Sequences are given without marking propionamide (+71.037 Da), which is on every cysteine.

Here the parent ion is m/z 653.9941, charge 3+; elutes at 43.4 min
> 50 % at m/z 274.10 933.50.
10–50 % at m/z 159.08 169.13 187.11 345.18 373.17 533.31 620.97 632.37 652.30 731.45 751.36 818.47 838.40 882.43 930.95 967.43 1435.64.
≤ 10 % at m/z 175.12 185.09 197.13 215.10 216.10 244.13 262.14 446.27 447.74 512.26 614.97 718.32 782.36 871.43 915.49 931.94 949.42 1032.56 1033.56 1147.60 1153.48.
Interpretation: VPSIKPNAGEESVM[Dioxidation]NLDK
ID confidence: 0.85
Alternatives: anything else, probability 0.15
Mass error: -0.7 ppm
Matched intensity: 34%
Backbone bonds with an ion: 10 of 17
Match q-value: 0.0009
Organism: Bos taurus
Observed mass: 1958.960 Da
Marked peaks: 262.14 -> y2 | 652.30 -> y5 | 751.36 -> y6 | 838.40 -> y7 | 967.43 -> y8 | 1153.48 -> y10 | 1435.64 -> y13 | 718.32 -> y13++ | 782.36 -> y14++ | 882.43 -> y16++ | 930.95 -> y17++ | 620.97 -> y17+++ | 197.13 -> b2 | 244.13 -> y2-H2O | 949.42 -> y8-H2O | 169.13 -> a2

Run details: Sample source (organism): Bos taurus. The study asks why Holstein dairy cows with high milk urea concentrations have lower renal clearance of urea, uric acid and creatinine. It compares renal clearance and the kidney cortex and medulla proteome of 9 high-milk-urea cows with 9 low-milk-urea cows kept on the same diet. The sample: strain: German Holstein; material: kidney cortex and medulla; medium: total mixed ration, 15% crude protein. Protease for the digest: trypsin. Tandem mass spectra were obtained on Q Exactive HF.